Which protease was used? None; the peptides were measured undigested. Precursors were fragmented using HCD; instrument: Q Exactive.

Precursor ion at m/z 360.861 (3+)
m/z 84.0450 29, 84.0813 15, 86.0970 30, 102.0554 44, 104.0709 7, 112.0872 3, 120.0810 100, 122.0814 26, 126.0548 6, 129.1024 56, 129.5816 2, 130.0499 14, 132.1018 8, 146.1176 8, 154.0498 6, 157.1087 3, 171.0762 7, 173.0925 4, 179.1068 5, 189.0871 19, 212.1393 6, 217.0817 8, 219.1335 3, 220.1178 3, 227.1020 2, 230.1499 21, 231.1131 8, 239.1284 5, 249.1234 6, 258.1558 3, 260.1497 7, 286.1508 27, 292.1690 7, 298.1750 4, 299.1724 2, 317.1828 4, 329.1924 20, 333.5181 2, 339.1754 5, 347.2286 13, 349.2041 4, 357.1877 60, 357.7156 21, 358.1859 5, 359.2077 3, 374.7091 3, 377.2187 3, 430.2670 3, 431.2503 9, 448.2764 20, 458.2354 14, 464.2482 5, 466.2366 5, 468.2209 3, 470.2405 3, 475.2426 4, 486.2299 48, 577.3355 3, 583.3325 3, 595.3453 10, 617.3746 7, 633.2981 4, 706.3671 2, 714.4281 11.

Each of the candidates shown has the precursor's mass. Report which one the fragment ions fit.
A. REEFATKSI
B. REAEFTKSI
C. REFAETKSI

Which one? B, REAEFTKSI.

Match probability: 0.99
Peak assignments: E-H2O immonium 84.05, K-NH3 immonium 84.08, L/I immonium 86.10, E immonium 102.06, R-NH3 immonium 112.09, F immonium 120.08, y1 132.10, int. TK-H2O 212.14, y2 219.13, int. TK 230.15, int. FT-H2O 231.11, int. FT 249.12, a2 258.16, b2 286.15, y5^2+ 298.18, int. TKS-H2O 299.17, int. TKS 317.18, a3 329.19, b3-H2O 339.18, y3 347.23, b3 357.19, int. FTK-H2O 359.21, int. FTK 377.22, y4-H2O 430.27, y4-NH3 431.25, y4 448.28, a4 458.24, int. FTKS 464.25, b8-H2O^2+ 466.24, b4-H2O 468.22, b8^2+ 475.24, b4 486.23, y5-H2O 577.34, y5 595.35, b5 633.30